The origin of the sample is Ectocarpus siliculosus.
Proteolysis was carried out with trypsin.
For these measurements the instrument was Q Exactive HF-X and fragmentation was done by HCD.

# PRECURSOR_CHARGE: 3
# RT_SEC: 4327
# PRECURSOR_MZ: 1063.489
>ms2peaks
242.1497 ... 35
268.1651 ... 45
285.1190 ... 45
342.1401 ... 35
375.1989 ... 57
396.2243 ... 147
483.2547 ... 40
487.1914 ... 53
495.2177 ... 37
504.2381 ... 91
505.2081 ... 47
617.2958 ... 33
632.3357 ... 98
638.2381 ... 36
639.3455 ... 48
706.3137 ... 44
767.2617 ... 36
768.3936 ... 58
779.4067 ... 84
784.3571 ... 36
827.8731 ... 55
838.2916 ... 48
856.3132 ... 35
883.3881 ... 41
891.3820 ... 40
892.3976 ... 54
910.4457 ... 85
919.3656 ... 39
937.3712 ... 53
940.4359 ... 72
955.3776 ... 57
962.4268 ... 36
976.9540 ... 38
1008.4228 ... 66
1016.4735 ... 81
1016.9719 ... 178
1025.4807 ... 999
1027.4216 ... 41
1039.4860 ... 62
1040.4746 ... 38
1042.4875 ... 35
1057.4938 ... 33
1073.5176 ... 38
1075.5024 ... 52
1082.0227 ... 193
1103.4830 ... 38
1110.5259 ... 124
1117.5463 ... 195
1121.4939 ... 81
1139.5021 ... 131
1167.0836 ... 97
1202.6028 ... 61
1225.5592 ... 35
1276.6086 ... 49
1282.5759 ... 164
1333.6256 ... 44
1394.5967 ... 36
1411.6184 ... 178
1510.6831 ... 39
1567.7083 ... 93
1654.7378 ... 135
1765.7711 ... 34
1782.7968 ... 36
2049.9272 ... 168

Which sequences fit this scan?
1. GGSTGYDM[+15.9949]AVALPGLQSGVEGDAEMFKENNK: 99%

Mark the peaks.
375.1989  y3
504.2381  y4
632.3357  y5
779.4067  y6
910.4457  y7
1039.4860  y8
1110.5259  y9
1225.5592  y10
1282.5759  y11
1411.6184  y12
706.3137  y12(2+)
1510.6831  y13
1567.7083  y14
784.3571  y14(2+)
1654.7378  y15
827.8731  y15(2+)
1782.7968  y16
976.9540  y18(2+)
1025.4807  y19(2+)
1082.0227  y20(2+)
1117.5463  y21(2+)
1167.0836  y22(2+)
1202.6028  y23(2+)
1333.6256  y25(2+)
638.2381  b7
856.3132  b9
955.3776  b10
1139.5021  b12
1394.5967  y12-NH3
1765.7711  y16-NH3
883.3881  y16-NH3(2+)
1016.4735  y19-H2O(2+)
1016.9719  y19-NH3(2+)
1073.5176  y20-NH3(2+)
285.1190  b4-H2O
342.1401  b5-H2O
505.2081  b6-H2O
767.2617  b8-H2O
891.3820  b10-CH4SO
937.3712  b10-H2O
962.4268  b11-CH4SO
1075.5024  b12-CH4SO
1121.4939  b12-H2O
1057.4938  precursor-H2O(3+)
242.1497  internal LQ
268.1651  internal LPG
396.2243  internal PGLQ
483.2547  internal PGLQS

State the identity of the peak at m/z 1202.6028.
m/z 1202.6028 corresponds to y23(2+), i.e. the last 23 residues (AVALPGLQSGVEGDAEMFKENNK), charge 2+.

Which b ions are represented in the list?
b7, b9, b10 and b12.

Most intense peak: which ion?
You are looking at y19(2+) at m/z 1025.4807, which corresponds to the last 19 residues (PGLQSGVEGDAEMFKENNK), charge 2+.

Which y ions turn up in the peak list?
y3, y4, y5, y6, y7, y8, y9, y10, y11, y12, y13, y14, y15, y16, y18, y19, y20, y21, y22, y23 and y25.